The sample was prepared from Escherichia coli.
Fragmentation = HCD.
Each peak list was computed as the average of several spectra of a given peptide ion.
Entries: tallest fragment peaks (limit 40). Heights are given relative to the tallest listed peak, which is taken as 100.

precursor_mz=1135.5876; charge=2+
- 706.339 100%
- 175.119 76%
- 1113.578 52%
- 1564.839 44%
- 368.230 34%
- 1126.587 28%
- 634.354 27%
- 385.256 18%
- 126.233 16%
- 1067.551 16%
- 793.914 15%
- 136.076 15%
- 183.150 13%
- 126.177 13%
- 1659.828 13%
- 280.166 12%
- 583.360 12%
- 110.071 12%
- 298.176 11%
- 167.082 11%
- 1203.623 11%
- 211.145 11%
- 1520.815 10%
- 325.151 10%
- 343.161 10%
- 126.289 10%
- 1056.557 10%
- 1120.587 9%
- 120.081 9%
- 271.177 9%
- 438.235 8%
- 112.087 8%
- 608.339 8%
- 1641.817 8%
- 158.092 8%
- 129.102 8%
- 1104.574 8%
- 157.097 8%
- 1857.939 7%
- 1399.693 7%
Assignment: ASPSLLDGIVVEYYGTPTPLR + a sodium ion in place of a proton (+21.982 Da) (site open) 90%
Identified fragments:
ion	m/z
imm R-NH3	112.087
imm Y	136.076
y1-NH3	158.092
y1	175.119
int. PL-CO	183.150
int. PL	211.145
y2-NH3	271.177
int. PSL-H2O	280.166
int. PSL	298.176
b4-H2O	325.151
b4	343.161
y3-NH3	368.230
y3	385.256
b5-H2O	438.235
y5	583.360
b7	706.339
y19 2+	1056.557
y9	1067.551
parent-H2O 2+	1126.587
b12	1203.623
y14	1564.839